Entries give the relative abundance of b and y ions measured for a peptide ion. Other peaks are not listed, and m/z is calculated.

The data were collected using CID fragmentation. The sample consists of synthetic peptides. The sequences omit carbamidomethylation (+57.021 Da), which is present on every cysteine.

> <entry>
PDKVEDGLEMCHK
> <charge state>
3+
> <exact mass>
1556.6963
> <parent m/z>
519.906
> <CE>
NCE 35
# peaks
147.113;0.023 "y1"
171.095;0.039 "b3^2"
213.087;0.175 "b2"
220.629;0.014 "b4^2"
222.605;0.017 "y3^2"
284.172;0.084 "y2"
285.150;0.047 "b5^2"
288.125;0.198 "y4^2"
341.182;0.170 "b3"
342.664;0.132 "b6^2"
352.646;0.130 "y5^2"
371.174;0.077 "b7^2"
409.188;0.138 "y6^2"
427.716;0.322 "b8^2"
437.699;0.909 "y7^2"
440.250;0.225 "b4"
444.202;0.291 "y3"
492.238;0.465 "b9^2"
495.213;0.264 "y8^2"
559.734;0.118 "y9^2"
569.293;0.225 "b5"
575.243;0.538 "y4"
609.268;0.514 "y10^2"
637.773;0.108 "b11^2"
673.316;1.000 "y11^2"
684.320;0.418 "b6"
704.285;0.875 "y5"
706.303;0.408 "b12^2"
730.829;0.640 "y12^2"
741.341;0.147 "b7"
817.370;0.043 "y6"
854.425;0.194 "b8"
874.391;0.166 "y7"
983.468;0.047 "b9"
989.418;0.036 "y8"
1114.509;0.004 "b10"
1118.460;0.044 "y9"
1217.529;0.026 "y10"
1274.539;0.015 "b11"

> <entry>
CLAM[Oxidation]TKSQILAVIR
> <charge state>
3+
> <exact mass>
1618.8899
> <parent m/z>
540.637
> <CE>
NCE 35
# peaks
175.119;0.022 "y1"
194.139;0.002 "y3^2"
274.122;0.109 "b2"
286.200;0.044 "y5^2"
288.203;0.032 "y2"
342.742;0.017 "y6^2"
345.159;0.069 "b3"
361.172;0.015 "b6^2"
387.271;0.158 "y3"
404.688;0.006 "b7^2"
406.771;0.005 "y7^2"
450.287;0.038 "y8^2"
458.309;0.376 "y4"
468.717;0.111 "b8^2"
492.194;0.061 "b4"
514.335;0.139 "y9^2"
525.260;0.277 "b9^2"
564.859;0.083 "y10^2"
571.393;0.389 "y5"
581.802;0.133 "b10^2"
593.242;0.042 "b5"
617.320;0.094 "b11^2"
638.376;0.212 "y11^2"
666.854;0.021 "b12^2"
673.895;1.000 "y12^2"
684.477;0.128 "y6"
721.337;0.036 "b6"
723.396;0.028 "b13^2"
730.437;0.043 "y13^2"
808.369;0.017 "b7"
812.535;0.010 "y7"
899.567;0.025 "y8"
936.428;0.052 "b8"
1049.512;0.023 "b9"
1128.710;0.004 "y10"
1162.596;0.003 "b10"
1233.633;0.001 "b11"
1346.782;0.001 "y12"

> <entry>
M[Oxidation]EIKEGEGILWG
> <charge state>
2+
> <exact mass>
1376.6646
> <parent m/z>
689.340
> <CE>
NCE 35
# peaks
262.119;0.182 "y2"
277.085;0.033 "b2"
375.203;0.151 "y3"
390.169;0.081 "b3"
445.700;0.006 "b8^2"
488.287;0.021 "y4"
502.242;0.078 "b9^2"
518.264;0.019 "b4"
551.301;0.002 "y10^2"
558.784;0.269 "b10^2"
615.822;0.020 "y11^2"
647.307;0.032 "b5"
651.824;1.000 "b11^2"
674.351;0.014 "y6"
704.328;0.019 "b6"
731.372;0.019 "y7"
833.371;0.045 "b7"
860.415;0.039 "y8"
890.392;0.021 "b8"
988.510;0.095 "y9"
1003.477;0.377 "b9"
1101.594;0.049 "y10"
1116.561;0.751 "b10"
1230.636;0.003 "y11"

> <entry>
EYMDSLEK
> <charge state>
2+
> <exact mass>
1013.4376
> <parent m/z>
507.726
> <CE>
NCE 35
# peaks
147.113;0.069 "y1"
276.155;0.175 "y2"
293.113;0.042 "b2"
296.153;0.010 "y5^2"
361.673;0.292 "y6^2"
389.239;0.117 "y3"
424.154;0.011 "b3"
443.205;0.047 "y7^2"
476.271;0.724 "y4"
539.181;0.006 "b4"
591.298;1.000 "y5"
626.213;0.006 "b5"
722.339;0.387 "y6"
739.297;0.018 "b6"
868.339;0.029 "b7"
885.402;0.025 "y7"

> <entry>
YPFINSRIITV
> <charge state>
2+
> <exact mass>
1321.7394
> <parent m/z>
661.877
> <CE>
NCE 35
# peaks
219.134;0.301 "y2"
261.123;0.175 "b2"
301.205;0.006 "y5^2"
332.218;0.030 "y3"
401.743;0.007 "y7^2"
408.192;0.295 "b3"
439.730;0.120 "b7^2"
445.302;0.020 "y4"
458.285;0.008 "y8^2"
496.272;0.465 "b8^2"
521.276;0.380 "b4"
531.819;0.094 "y9^2"
552.814;1.000 "b9^2"
580.345;0.721 "y10^2"
601.403;0.094 "y5"
603.338;0.943 "b10^2"
635.319;0.095 "b5"
688.435;0.195 "y6"
722.351;0.016 "b6"
802.478;0.979 "y7"
878.452;0.149 "b7"
915.562;0.534 "y8"
991.536;0.375 "b8"
1062.631;0.597 "y9"
1104.620;0.858 "b9"
1159.683;0.060 "y10"
1205.668;0.041 "b10"

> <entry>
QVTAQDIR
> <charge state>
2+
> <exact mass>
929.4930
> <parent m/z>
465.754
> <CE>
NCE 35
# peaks
175.119;0.237 "y1"
228.134;0.160 "b2"
266.148;0.009 "y4^2"
288.203;0.925 "y2"
329.182;0.031 "b3"
352.190;1.000 "y6^2"
400.219;0.044 "b4"
403.230;0.830 "y3"
528.278;0.038 "b5"
531.289;0.714 "y4"
602.326;0.291 "y5"
643.305;0.375 "b6"
703.373;0.562 "y6"
756.389;0.028 "b7"
802.442;0.012 "y7"

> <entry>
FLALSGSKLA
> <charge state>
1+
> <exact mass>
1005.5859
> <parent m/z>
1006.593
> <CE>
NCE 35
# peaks
331.234;0.011 "y3"
332.197;0.020 "b3"
418.266;0.012 "y4"
445.281;0.016 "b4"
475.287;0.034 "y5"
532.313;0.032 "b5"
562.320;0.056 "y6"
589.334;0.027 "b6"
675.404;0.055 "y7"
676.366;0.087 "b7"
746.441;0.061 "y8"
804.461;0.223 "b8"
859.525;0.015 "y9"
917.545;1.000 "b9"

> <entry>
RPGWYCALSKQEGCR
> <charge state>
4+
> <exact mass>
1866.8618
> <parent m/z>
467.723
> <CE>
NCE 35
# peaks
156.095;0.001 "b3^2"
168.078;0.001 "y2^2"
175.119;0.011 "y1"
196.589;0.002 "y3^2"
249.135;0.017 "b4^2"
254.161;0.071 "b2"
261.110;0.003 "y4^2"
311.183;0.008 "b3"
325.140;0.010 "y5^2"
326.499;0.068 "y8^3"
330.666;0.089 "b5^2"
335.150;0.006 "y2"
350.178;0.050 "y9^3"
389.187;0.038 "y6^2"
392.171;0.059 "y3"
403.522;0.218 "y10^3"
407.206;0.020 "b10^3"
410.682;0.396 "b6^2"
432.703;0.269 "y7^2"
446.200;0.222 "b7^2"
449.892;0.050 "b11^3"
489.245;0.553 "y8^2"
492.907;0.086 "b12^3"
497.262;0.046 "b4"
511.914;0.005 "b13^3"
519.903;0.014 "y12^3"
521.214;0.032 "y4"
524.764;1.000 "y9^2"
538.910;0.096 "y13^3"
546.258;0.035 "b9^2"
565.257;0.011 "b14^3"
571.261;0.019 "y14^3"
604.779;0.213 "y10^2"
610.306;0.026 "b10^2"
649.272;0.011 "y5"
660.325;0.064 "b5"
674.335;0.016 "b11^2"
686.311;0.072 "y11^2"
738.856;0.006 "b12^2"
767.367;0.001 "b13^2"
779.350;0.001 "y12^2"
820.356;0.021 "b6"
847.382;0.001 "b14^2"
856.388;0.001 "y14^2"
864.399;0.001 "y7"
891.393;0.020 "b7"
1004.477;0.001 "b8"
1091.509;0.001 "b9"